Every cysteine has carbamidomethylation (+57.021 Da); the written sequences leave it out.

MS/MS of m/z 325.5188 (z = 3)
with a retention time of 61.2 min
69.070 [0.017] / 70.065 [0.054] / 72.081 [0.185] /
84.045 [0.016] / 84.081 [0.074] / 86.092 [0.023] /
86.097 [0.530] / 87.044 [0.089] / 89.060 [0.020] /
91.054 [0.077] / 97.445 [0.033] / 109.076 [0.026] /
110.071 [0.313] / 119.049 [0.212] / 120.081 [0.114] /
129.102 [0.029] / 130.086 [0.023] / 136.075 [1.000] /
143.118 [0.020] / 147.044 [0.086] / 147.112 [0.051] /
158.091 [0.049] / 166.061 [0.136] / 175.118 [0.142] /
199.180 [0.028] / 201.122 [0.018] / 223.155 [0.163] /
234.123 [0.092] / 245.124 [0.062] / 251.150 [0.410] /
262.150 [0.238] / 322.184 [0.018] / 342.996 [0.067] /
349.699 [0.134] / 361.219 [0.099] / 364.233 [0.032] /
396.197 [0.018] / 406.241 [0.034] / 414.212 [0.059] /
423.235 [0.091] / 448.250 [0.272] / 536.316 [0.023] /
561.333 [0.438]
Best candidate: YLHLSVSR
Reliability: firm
Other candidates: none found
Modified residues: none
Chemical formula: C44H71N13O12
Theoretical neutral mass: 973.5345 Da
Error: +0.1 ppm
Share of listed intensity explained: 75%
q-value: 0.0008
Residues whose order the peaks leave open: none
Peaks accounted for:
69.070 [0.017] [?] / 70.065 [0.054] [?] / 72.081 [0.185] [immonium V] /
84.045 [0.016] [?] / 84.081 [0.074] [?] / 86.092 [0.023] [?] /
86.097 [0.530] [immonium L/I] / 87.044 [0.089] [?] / 89.060 [0.020] [?] /
91.054 [0.077] [?] / 97.445 [0.033] [?] / 109.076 [0.026] [?] /
110.071 [0.313] [immonium H] / 119.049 [0.212] [?] / 120.081 [0.114] [?] /
129.102 [0.029] [?] / 130.086 [0.023] [?] / 136.075 [1.000] [immonium Y] /
143.118 [0.020] [?] / 147.044 [0.086] [?] / 147.112 [0.051] [?] /
158.091 [0.049] [y1-NH3] / 166.061 [0.136] [?] / 175.118 [0.142] [y1] /
199.180 [0.028] [?] / 201.122 [0.018] [LS internal] / 223.155 [0.163] [LH-CO internal] /
234.123 [0.092] [?] / 245.124 [0.062] [y2-NH3] / 251.150 [0.410] [LH internal] /
262.150 [0.238] [y2] / 322.184 [0.018] [?] / 342.996 [0.067] [?] /
349.699 [0.134] [y6 2+] / 361.219 [0.099] [y3] / 364.233 [0.032] [LHL internal] /
396.197 [0.018] [b3-H2O] / 406.241 [0.034] [y7 2+] / 414.212 [0.059] [b3] /
423.235 [0.091] [?] / 448.250 [0.272] [y4] / 536.316 [0.023] [?] /
561.333 [0.438] [y5]

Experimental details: The digesting enzyme was trypsin. MS used: Q Exactive Plus.